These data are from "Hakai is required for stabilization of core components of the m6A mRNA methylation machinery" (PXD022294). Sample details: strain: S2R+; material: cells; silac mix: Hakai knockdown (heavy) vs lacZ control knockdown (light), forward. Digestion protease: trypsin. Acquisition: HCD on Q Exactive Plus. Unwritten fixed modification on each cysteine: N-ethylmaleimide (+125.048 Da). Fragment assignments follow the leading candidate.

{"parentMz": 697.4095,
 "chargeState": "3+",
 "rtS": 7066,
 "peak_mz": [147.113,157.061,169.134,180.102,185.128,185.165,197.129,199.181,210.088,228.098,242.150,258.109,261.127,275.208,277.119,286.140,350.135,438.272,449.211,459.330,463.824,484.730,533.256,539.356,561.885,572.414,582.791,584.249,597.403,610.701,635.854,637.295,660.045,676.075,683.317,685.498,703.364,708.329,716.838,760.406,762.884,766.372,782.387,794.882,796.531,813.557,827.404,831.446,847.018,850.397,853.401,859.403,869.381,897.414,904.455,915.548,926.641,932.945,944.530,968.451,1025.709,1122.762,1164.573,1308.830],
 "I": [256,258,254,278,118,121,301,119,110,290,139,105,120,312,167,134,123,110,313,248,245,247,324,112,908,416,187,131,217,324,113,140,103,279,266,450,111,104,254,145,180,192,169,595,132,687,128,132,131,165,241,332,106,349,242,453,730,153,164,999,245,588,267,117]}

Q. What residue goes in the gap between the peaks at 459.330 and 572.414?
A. The gap comes to 113.084. The residue that fits is leucine or isoleucine (L/I), residue mass 113.084.

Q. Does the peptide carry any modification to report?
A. Yes, this peptide has oxidation on M2.

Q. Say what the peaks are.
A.
m/z 147.113: y1 +K
m/z 275.208: y2 +K
m/z 459.330: y4 +AI
m/z 572.414: y5 +L
m/z 685.498: y6 +I
m/z 813.557: y7 +Q
m/z 926.641: y8 +L
m/z 463.824: y8^2
m/z 1025.709: y9 +V
m/z 1122.762: y10 +P
m/z 561.885: y10^2
m/z 597.403: y11^2 +A
m/z 1308.830: y12 +D
m/z 847.018: y16^2
m/z 915.548: y17^2 +H
m/z 610.701: y17^3
m/z 261.127: b2 +IM(ox)
m/z 584.249: b5 +HGE
m/z 683.317: b6 +V
m/z 782.387: b7 +V
m/z 897.414: b8 +D
m/z 449.211: b8^2
m/z 968.451: b9 +A
m/z 484.730: b9^2
m/z 533.256: b10^2 +P
m/z 1164.573: b11 +V
m/z 582.791: b11^2
m/z 703.364: b13^2 +LQ
m/z 796.531: y7-17
m/z 197.129: b2-64
m/z 904.455: b9-64
m/z 676.075: precursor-64^3
m/z 185.128: int. LA
m/z 242.150: int. LQ
m/z 286.140: int. GEV
m/z 438.272: int. PVLQ

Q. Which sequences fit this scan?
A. IM(ox)HGEVVDAPVLQILAIKK - confident